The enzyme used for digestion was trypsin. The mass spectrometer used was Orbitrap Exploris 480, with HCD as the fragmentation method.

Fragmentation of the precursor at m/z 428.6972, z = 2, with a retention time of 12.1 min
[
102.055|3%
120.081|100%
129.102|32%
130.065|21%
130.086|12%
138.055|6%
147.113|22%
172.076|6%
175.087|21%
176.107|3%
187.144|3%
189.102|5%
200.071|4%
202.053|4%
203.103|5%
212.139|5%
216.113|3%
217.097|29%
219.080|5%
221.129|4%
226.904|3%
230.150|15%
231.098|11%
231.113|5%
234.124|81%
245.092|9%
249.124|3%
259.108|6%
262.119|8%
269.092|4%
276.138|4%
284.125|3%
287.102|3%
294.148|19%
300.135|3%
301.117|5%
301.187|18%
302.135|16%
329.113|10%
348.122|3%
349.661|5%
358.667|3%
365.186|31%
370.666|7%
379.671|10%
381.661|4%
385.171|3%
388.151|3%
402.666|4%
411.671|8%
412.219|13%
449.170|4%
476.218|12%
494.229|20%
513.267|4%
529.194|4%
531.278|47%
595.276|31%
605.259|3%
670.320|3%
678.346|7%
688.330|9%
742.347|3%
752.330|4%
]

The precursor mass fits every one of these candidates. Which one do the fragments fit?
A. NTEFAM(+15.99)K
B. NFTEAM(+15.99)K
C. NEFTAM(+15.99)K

The answer is B, NFTEAM(+15.99)K.

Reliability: firm
Annotation: {"imm E": 102.055, "imm F": 120.081, "y1-H2O+": 129.102, "y1-NH3+": 130.086, "y1+": 147.113, "int(TE-CO)": 203.103, "int(AM(+15.99))": 219.080, "int(FT-CO)": 221.129, "y2-CH4SO+": 230.150, "int(TE)": 231.098, "int(FT-H2O)": 231.113, "a2+": 234.124, "b2-NH3+": 245.092, "int(FT)": 249.124, "b2+": 262.119, "y2-H2O+": 276.138, "int(TEA-H2O)": 284.125, "y2+": 294.148, "y3-CH4SO+": 301.187, "int(TEA)": 302.135, "int(EAM(+15.99))": 348.122, "y3+": 365.186, "int(TEAM(+15.99))": 449.170, "y4-H2O+": 476.218, "y4+": 494.229, "y5-CH4SO+": 531.278, "y5+": 595.276, "y6-CH4SO+": 678.346, "y6+": 742.347}